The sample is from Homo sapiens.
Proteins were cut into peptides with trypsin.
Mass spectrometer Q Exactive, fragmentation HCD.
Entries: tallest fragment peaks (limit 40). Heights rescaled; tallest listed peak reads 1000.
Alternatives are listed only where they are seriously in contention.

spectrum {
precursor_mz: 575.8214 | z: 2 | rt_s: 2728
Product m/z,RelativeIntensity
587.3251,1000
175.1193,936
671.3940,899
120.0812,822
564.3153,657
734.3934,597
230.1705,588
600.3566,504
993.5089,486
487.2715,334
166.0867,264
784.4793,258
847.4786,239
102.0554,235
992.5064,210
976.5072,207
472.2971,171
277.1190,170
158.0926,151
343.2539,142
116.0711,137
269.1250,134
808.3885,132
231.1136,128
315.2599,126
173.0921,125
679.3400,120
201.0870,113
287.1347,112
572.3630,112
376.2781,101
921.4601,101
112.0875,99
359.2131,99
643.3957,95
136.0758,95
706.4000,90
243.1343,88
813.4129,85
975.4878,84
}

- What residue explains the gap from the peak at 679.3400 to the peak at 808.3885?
  Here the gap is 129.0485, a match for glutamate (E) with its residue mass of 129.0426.

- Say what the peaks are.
  587.3251 = b3+, 175.1193 = y1+, 120.0812 = immonium F, 564.3153 = y4+, 734.3934 = b4+, 230.1705 = intact tag, 847.4786 = b5+, 102.0554 = immonium E, 472.2971 = b2+, 158.0926 = y1-NH3+, 343.2539 = b1+, 808.3885 = y6+, 315.2599 = a1+, 679.3400 = y5+, 287.1347 = y2-NH3+, 112.0875 = immonium R-NH3, 706.4000 = a4+, 243.1343 = int(LE)

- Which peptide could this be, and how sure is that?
  - (+229.16)-IEDFLER, 99%

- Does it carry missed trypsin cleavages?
  It has none.

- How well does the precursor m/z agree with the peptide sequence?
  Calculated m/z: 575.8189; error: +4.3 ppm.

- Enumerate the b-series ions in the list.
  b1, b2, b3, b4 and b5.

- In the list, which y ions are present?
  y1, y4, y5 and y6.